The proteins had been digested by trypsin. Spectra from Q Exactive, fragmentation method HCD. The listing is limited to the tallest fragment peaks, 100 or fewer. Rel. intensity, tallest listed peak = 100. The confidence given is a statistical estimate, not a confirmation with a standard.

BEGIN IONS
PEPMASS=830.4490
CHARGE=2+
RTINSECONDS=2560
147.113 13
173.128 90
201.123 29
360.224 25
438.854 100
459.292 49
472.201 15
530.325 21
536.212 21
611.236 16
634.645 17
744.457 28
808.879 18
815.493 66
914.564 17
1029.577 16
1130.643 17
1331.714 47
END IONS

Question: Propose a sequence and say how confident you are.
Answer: SLQSNTDVATLAVNVK
Certainty: almost certain, 99%

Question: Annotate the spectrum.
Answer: 147.113 [y1] | 360.224 [y3] | 459.292 [y4] | 530.325 [y5] | 744.457 [y7] | 815.493 [y8] | 914.564 [y9] | 1130.643 [y11] | 1331.714 [y13] | 201.123 [b2] | 173.128 [a2]